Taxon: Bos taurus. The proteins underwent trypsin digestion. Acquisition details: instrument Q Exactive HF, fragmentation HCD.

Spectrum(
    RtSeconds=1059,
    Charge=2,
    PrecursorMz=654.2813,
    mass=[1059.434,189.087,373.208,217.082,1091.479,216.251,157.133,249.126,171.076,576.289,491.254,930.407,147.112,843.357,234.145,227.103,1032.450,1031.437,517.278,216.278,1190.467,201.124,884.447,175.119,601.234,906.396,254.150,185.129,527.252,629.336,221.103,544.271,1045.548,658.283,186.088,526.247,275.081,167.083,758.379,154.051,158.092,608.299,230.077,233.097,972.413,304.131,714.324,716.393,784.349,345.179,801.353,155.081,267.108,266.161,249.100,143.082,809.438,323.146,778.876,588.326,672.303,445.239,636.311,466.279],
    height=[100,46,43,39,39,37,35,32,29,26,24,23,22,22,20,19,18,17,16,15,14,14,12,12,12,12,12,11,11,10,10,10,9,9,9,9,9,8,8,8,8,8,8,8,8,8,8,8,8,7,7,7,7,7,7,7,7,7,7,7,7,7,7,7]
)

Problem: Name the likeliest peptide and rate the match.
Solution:
* SEGQNREEEMV: 99%

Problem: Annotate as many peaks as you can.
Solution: 189.087: a2 | 217.082: b2 | 249.126: y2 | 672.303: b6 | 801.353: b7 | 906.396: y7 | 930.407: b8 | 1031.437: a9 | 1059.434: b9 | 1091.479: y9 | 1190.467: b10

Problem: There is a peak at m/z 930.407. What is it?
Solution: m/z 930.407 represents b8, namely the first 8 residues (SEGQNREE), charge 1+.

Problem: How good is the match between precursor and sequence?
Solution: Taking 654.2802 as the calculated m/z, the error equals +1.6 ppm.

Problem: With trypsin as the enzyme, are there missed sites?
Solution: 1 (after R6).